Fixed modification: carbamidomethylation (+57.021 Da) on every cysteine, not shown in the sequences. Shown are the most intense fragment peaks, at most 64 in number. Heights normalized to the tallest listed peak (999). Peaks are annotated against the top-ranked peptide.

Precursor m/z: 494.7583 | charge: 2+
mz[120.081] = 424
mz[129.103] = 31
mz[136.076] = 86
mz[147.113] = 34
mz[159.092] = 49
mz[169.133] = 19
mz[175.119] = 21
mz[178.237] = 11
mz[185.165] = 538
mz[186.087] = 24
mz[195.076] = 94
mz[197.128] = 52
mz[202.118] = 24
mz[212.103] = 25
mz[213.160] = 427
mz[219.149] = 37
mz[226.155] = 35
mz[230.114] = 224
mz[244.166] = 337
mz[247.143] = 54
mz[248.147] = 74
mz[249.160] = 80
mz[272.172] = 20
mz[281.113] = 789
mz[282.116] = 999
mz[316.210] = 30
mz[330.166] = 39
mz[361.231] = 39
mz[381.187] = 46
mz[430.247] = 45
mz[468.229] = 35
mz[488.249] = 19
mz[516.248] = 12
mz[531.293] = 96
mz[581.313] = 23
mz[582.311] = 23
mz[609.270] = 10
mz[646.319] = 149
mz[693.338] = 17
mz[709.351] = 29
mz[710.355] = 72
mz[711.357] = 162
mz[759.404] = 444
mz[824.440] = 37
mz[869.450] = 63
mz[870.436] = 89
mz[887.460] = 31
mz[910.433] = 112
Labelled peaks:
ion	m/z
y1-H2O	129.10
y1	147.11
immonium W	159.09
a2	202.12
b2-H2O	212.10
y2-H2O	226.16
b2	230.11
y2	244.17
int(LDT)	330.17
y3	430.25
int(LDTW)	516.25
y4	531.29
y5	646.32
y6	759.40
y7-H2O	869.45
y7-NH3	870.44
y7	887.46
First choice: TQLDTWPK
Confidence: 99%
Modified residues: none; Calculated monoisotopic mass: 987.5025 Da; Bonds covered: 7 of 7; Neutral mass: 987.502 Da; Order not fixed by the main ion series: none

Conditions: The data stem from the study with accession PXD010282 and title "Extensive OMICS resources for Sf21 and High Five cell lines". Species in the dataset: Spodoptera frugiperda and Trichoplusia ni. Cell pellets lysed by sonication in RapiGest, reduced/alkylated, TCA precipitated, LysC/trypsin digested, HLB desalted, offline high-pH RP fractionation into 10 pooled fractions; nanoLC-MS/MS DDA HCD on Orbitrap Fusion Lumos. Protein cleavage by trypsin. Fragments with a clear isotope pattern were recalculated as singly charged ions.